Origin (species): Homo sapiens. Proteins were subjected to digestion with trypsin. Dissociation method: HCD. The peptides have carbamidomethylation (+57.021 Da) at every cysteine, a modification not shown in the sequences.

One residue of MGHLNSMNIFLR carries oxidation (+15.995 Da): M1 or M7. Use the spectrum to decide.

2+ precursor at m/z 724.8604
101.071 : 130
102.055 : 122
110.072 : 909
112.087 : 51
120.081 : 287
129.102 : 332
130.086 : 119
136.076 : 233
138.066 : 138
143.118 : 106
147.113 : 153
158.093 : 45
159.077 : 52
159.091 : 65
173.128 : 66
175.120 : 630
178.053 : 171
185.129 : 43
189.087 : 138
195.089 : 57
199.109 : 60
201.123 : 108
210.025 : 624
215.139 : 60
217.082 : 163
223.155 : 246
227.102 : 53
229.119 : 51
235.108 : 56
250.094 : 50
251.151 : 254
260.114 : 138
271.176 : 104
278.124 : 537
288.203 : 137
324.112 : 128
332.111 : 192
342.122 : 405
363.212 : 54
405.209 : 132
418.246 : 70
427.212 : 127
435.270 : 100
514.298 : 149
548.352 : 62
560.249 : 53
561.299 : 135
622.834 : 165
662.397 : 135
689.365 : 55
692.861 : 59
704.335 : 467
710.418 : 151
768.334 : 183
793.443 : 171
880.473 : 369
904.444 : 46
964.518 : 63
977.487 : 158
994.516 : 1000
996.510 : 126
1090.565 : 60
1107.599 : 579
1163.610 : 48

The observation of b3 at 342.122, y8 at 994.516 and y9 at 1107.599 is consistent with M1 and inconsistent with M7. Site: M1. Peptide: M[Oxidation]GHLNSMNIFLR.

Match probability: 99%
Fragment annotation: 994.516: y8, 110.072: imm(H), 175.120: y1, 1107.599: y9, 278.124: b3-CH4SO, 342.122: b3, 880.473: y7, 120.081: imm(F), 251.151: internal HL, 223.155: internal HL-CO, 793.443: y6, 622.834: y10++, 977.487: y8-NH3, 288.203: y2, 662.397: y5, 324.112: b3-H2O, 271.176: y2-NH3, 435.270: y3, 418.246: y3-NH3, 548.352: y4, 1090.565: y9-NH3, 692.861: p-CH4SO++, 195.089: internal GH, 112.087: imm(R-NH3), 158.093: y1-NH3